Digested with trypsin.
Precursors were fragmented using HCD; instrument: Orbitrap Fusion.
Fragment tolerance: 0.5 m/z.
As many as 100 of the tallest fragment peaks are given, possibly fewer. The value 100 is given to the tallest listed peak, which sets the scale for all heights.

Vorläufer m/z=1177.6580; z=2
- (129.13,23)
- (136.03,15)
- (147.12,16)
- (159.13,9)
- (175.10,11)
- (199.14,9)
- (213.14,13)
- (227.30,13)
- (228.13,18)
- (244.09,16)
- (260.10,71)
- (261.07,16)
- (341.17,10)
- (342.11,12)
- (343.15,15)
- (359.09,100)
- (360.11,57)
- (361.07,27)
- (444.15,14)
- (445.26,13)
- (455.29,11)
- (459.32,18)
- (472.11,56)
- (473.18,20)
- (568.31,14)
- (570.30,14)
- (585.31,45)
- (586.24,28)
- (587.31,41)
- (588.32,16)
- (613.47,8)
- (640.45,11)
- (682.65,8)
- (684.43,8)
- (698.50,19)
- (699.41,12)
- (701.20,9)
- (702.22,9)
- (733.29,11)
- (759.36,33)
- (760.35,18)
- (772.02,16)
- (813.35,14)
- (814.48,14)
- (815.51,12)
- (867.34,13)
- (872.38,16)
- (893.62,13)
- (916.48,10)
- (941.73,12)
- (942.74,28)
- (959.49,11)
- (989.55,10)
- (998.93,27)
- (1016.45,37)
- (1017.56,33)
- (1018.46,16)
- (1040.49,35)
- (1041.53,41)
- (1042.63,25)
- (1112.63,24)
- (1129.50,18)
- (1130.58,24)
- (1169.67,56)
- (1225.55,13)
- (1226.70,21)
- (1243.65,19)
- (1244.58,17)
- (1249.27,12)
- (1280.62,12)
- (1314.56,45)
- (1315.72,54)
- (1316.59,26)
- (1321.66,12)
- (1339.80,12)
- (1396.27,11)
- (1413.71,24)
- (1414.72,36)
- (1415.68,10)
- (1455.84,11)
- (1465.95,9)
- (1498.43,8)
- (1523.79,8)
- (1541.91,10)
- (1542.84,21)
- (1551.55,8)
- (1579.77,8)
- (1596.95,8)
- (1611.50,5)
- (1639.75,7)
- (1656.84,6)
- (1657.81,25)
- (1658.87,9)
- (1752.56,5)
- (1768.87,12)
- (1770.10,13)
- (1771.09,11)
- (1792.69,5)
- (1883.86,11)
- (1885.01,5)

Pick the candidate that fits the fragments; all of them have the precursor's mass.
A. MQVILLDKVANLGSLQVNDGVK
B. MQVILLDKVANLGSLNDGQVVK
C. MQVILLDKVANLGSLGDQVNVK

Choose C, MQVILLDKVANLGSLGDQVNVK.

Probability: 99%
Peak labels: b3 359.09; b2 260.10; b4 472.11; b5 585.31; y13 1314.56; y5 587.31; y10 1016.45; b9 1040.49; y7 759.36; y14 1413.71; b4 isotope 473.18; y12 1243.65; y2-H2O 228.13; y7 isotope 760.35; y4 459.32; y11 1129.50; y12 isotope 1244.58; y8 872.38; y5 isotope 588.32; y1 147.12; y3-NH3 343.15; b7 813.35; y5-NH3 570.30; a4 444.15; b5-NH3 568.31; b11 or y12-H2O 1225.55; b3-NH3 or y3-H2O 342.11; b12-NH3 1321.66; y9 959.49; b3-H2O 341.17; y15 1541.91; y6 702.22; y15-H2O 1523.79; b11²⁺ or y12-H2O²⁺ 613.47; y6-H2O 684.43; y16-NH3 1639.75; y16 1656.84